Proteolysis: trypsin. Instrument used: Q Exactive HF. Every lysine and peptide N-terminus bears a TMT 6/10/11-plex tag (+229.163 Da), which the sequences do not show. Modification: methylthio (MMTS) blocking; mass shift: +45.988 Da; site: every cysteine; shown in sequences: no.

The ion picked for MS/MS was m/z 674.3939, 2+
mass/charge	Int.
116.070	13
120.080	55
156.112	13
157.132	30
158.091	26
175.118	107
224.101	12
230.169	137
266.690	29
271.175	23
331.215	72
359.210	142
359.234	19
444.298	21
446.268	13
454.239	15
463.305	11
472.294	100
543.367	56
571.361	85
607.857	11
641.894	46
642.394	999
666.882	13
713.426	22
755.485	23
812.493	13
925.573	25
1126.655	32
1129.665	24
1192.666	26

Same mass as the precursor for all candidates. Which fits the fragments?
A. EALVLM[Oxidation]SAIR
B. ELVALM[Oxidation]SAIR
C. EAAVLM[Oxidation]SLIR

The peptide is ELVALM[Oxidation]SAIR (B). How many b and y ions does each candidate match? 6 for A, 8 for B and 3 for C.

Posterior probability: 99%
Assignments:
  158.091 y1-NH3
  175.118 y1
  230.169 cleaved tag
  271.175 y2-NH3
  331.215 a1
  359.210 b1
  359.234 y3
  444.298 a2
  446.268 y4
  472.294 b2
  543.367 a3
  571.361 b3
  642.394 b4
  713.426 y7-CH4SO
  755.485 b5
  812.493 y8-CH4SO
  925.573 y9-CH4SO